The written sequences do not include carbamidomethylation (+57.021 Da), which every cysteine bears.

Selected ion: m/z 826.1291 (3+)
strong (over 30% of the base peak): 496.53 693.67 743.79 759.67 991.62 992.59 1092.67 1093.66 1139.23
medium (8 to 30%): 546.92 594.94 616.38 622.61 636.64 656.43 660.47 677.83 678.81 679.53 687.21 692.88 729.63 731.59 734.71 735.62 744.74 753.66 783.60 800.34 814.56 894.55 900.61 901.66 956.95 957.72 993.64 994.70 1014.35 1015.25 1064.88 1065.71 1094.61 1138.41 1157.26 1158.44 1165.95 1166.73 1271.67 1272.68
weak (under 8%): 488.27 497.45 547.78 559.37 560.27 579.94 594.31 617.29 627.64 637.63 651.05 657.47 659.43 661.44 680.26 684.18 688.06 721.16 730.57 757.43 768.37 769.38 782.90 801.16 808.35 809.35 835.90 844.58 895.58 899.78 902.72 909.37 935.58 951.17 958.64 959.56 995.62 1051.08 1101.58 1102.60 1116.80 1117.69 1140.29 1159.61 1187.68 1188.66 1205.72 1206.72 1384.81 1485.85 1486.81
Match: GVDSLAIKDMAGLLTPYATAELVK
Conf.: 99%
Next best: none found
Modifications: none; Chemical formula: C111H186N26O35S; Precursor mass error: +14.5 ppm; Intensity explained: 46%; Bonds covered: 12 of 23; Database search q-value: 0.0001; Order not fixed by the main ion series: G1-I7, K8-A11, E21-V23
Marked peaks:
y4: 488.27
y5: 559.37
y6: 660.47
y7: 731.59
y8: 894.55
y9: 991.62
y9++: 496.53
y10: 1092.67
y10++: 546.92
y11: 1205.72
b7: 656.43
b11: 1101.58
b12: 1158.44
b12++: 579.94
b13: 1271.67
b13++: 636.64
b14: 1384.81
b14++: 692.88
b15: 1485.85
b15++: 743.79
b23++: 1165.95
y11-H2O: 1187.68
y11-NH3: 1188.66
y13-H2O++: 679.53
b7 isotope: 657.47
y6 isotope: 661.44
y8 isotope: 895.58
y9 isotope: 992.59
y10 isotope: 1093.66
b11 isotope: 1102.60
b12 isotope: 1159.61
y11 isotope: 1206.72
b13 isotope: 1272.68
b15 isotope: 1486.81

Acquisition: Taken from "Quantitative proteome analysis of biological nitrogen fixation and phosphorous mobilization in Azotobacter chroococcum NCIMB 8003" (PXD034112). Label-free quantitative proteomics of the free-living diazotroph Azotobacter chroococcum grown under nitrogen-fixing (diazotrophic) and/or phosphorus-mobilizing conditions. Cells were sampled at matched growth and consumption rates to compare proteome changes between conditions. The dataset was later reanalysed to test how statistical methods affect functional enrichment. Cells washed in phosphate buffer, sonicated, proteins precipitated with 2D Clean-Up kit, resuspended in urea buffer; label-free LC-MS/MS on Orbitrap Fusion. The sample: organism: Azotobacter chroococcum; strain: NCIMB 8003; material: cells. Digested with trypsin. Precursors were fragmented using CID; instrument: Orbitrap Fusion. Fragments were measured at unit resolution, so match them within 0.5 m/z.